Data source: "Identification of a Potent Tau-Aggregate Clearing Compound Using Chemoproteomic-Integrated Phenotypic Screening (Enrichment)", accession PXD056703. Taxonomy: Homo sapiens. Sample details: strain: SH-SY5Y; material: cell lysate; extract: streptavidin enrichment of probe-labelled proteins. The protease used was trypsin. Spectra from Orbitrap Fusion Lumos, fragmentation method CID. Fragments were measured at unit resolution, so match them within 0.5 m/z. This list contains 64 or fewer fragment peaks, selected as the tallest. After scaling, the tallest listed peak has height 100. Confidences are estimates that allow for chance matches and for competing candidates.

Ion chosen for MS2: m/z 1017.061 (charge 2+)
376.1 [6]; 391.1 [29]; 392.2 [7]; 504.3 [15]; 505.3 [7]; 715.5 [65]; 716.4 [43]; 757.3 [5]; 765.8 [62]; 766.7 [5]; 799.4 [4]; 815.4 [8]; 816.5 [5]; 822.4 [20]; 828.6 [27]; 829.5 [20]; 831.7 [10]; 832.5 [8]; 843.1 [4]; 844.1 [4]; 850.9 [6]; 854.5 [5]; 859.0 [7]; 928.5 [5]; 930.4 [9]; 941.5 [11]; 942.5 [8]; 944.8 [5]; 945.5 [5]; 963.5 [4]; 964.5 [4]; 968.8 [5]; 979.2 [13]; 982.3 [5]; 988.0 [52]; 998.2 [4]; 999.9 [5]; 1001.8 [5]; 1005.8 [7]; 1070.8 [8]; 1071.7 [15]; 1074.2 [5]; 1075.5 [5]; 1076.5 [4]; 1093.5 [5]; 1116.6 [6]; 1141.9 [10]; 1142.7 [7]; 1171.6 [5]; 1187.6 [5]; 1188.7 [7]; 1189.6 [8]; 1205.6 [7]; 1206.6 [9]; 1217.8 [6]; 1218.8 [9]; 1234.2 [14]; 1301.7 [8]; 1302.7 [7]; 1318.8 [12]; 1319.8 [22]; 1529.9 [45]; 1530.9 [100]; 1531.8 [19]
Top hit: NEFIPTNFEILPLEK[TMT6plex]
Chance of being right: 0.99
Theoretical neutral mass: 2032.1084 Da
Intensity explained: 43%
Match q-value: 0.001
Protein: Insulin-degrading enzyme (IDE, P14735)
Precursor neutral mass: 2032.107 Da
Residues the ladder does not order: N1-F3, P5-N7, P12-L13, E14-K15
Ion assignments: b3 at 391.1, b3 iso1 at 392.2, b4 at 504.3, y2 at 505.3, y4 at 715.5, y11(2+) at 765.8, b7-NH3 at 799.4, y12(2+) at 822.4, y5 at 828.6, y6 at 941.5, y6 iso1 at 942.5, b8 at 963.5, y7 at 1070.8, b9-NH3 at 1075.5, b9-NH3 iso1 at 1076.5, b10-H2O at 1187.6, b10-NH3 at 1188.7, b10 at 1205.6, y8 at 1217.8, b11-NH3 at 1301.7, b11-NH3 iso1 at 1302.7, b11 at 1318.8, y11 at 1529.9